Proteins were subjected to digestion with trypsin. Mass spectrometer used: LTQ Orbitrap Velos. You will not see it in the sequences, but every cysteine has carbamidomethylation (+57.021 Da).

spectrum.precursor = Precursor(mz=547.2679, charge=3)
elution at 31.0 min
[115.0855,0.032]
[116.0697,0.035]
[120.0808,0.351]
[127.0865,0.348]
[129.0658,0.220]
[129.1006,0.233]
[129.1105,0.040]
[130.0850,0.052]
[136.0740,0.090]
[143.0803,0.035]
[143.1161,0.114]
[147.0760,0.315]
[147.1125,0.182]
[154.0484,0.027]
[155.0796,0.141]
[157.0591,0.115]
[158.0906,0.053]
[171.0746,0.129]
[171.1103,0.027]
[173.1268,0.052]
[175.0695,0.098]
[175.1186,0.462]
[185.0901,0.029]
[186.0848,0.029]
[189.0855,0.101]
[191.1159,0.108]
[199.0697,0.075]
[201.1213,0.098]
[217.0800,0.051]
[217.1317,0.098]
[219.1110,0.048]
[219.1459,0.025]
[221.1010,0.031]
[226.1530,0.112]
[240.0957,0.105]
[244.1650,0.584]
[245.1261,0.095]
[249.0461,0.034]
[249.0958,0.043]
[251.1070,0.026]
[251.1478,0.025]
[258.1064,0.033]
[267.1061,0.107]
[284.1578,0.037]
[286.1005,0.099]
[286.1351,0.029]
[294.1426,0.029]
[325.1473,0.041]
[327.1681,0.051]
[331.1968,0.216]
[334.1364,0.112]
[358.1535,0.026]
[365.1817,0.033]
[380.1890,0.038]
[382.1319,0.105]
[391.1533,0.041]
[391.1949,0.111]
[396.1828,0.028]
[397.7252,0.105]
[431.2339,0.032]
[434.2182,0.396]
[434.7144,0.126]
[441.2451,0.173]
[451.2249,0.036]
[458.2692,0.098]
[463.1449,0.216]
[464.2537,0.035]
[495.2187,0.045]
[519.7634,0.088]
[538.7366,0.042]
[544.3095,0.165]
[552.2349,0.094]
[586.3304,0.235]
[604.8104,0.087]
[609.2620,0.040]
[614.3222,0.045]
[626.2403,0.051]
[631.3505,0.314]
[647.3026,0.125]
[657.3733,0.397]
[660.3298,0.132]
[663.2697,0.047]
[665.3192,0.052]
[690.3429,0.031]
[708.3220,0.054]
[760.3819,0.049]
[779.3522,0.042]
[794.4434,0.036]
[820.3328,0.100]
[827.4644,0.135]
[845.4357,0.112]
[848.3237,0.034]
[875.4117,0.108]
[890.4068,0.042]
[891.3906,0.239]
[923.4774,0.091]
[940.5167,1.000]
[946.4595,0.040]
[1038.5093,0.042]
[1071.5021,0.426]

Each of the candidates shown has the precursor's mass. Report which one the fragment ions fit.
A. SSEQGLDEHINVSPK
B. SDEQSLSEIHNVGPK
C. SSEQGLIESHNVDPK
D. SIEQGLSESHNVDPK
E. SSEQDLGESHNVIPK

Answer: A
How many b and y ions match? 11 for A, 2 for B, 7 for C, 4 for D and 7 for E.

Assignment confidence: confident
Peak assignments: y2 at 244.1650, y6 at 657.3733, a2 at 147.0760, y1-H2O at 129.1006, y3 at 331.1968, y1 at 147.1125, y5 at 544.3095, y12-NH3^2 at 660.3298, b2-H2O at 157.0591, y2-H2O at 226.1530, y7^2 at 397.7252, int DEH at 382.1319, b3-H2O at 286.1005, b2 at 175.0695, y8 at 923.4774, y9^2 at 519.7634, y11^2 at 604.8104, y1-NH3 at 130.0850, y9 at 1038.5093, int EHI at 380.1890, int VSP at 284.1578, y7 at 794.4434, int HINV at 464.2537, int GLD at 286.1351